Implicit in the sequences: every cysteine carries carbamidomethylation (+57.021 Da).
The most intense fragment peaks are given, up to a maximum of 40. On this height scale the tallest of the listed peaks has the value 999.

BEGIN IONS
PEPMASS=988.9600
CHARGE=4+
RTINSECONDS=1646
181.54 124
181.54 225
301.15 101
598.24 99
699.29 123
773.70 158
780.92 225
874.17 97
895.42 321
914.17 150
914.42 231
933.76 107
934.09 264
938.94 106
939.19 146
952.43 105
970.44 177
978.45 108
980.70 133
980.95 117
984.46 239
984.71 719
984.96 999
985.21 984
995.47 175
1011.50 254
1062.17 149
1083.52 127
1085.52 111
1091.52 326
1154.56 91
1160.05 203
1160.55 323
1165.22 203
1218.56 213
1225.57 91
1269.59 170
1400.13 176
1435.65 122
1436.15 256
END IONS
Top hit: NSVCHTATVIAN(deam)SFMHCGTTSDQFLRDNLEWLAR, probable
Modified residues: deamidation on N12 | Molecular formula: C168H258N50O55S3 | Precursor error: +0.5 ppm | Share of listed intensity explained: 76% | Backbone bonds with an ion: 12 of 33 | Protein match: 26S proteasome non-ATPase regulatory subunit 1 (PSMD1, Q99460) | Species: Homo sapiens | Neutral mass: 3951.811 Da
What each peak is: 301.15 b3, 598.24 b5, 699.29 b6, 773.70 y19 3+, 780.92 y12 2+, 895.42 y22 3+, 933.76 y23 3+, 934.09 y23 3+ iso1, 952.43 b9-H2O, 970.44 b9, 984.46 precursor-H2O 4+, 984.71 precursor-NH3 4+, 984.96 precursor-NH3 4+ iso1, 985.21 precursor-NH3 4+ iso2, 1011.50 y17 2+, 1083.52 b10, 1085.52 y28 3+, 1091.52 y18 2+, 1154.56 b11, 1160.05 y19 2+, 1160.55 y19 2+ iso1, 1225.57 y20 2+, 1269.59 b12, 1400.13 y23 2+, 1435.65 y24 2+, 1436.15 y24 2+ iso1

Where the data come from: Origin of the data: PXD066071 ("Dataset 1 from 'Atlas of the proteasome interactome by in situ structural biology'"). Source organism: Homo sapiens. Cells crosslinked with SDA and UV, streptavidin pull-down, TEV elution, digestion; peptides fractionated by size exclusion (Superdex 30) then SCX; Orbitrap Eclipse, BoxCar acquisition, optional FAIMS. Experimental condition: treatment: in situ SDA crosslinking with UV; fraction: SEC fraction 5. Enzymatic digestion was performed using trypsin. Data acquired on Orbitrap Eclipse.